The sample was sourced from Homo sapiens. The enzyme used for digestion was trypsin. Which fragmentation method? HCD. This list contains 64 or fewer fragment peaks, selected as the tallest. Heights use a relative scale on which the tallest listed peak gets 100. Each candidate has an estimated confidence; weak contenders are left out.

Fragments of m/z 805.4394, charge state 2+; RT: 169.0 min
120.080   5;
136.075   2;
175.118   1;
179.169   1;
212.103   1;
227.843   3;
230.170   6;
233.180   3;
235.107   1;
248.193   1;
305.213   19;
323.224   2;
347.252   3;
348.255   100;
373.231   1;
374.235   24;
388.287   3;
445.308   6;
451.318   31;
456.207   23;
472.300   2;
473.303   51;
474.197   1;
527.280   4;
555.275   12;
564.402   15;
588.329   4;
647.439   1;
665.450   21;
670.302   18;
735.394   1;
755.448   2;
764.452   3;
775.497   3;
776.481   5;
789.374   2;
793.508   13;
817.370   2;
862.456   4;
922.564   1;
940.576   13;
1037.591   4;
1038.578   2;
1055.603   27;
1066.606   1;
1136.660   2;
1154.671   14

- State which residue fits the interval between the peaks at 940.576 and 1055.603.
  The gap amounts to 115.027; the matching residue is aspartate (D) at residue mass 115.027.

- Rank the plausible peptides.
  * [TMTpro]-C[Trioxidation]VDFQTLK[TMTpro] - probable, 90%

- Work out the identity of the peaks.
  120.080 -> F immonium; 305.213 -> intact tag; 451.318 -> y1; 456.207 -> b1; 527.280 -> a2; 555.275 -> b2; 564.402 -> y2; 647.439 -> y3-H2O; 665.450 -> y3; 670.302 -> b3; 775.497 -> y4-H2O; 776.481 -> y4-NH3; 789.374 -> a4; 793.508 -> y4; 817.370 -> b4; 922.564 -> y5-H2O; 940.576 -> y5; 1037.591 -> y6-H2O; 1038.578 -> y6-NH3; 1055.603 -> y6; 1136.660 -> y7-H2O; 1154.671 -> y7

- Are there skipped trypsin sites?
  None present.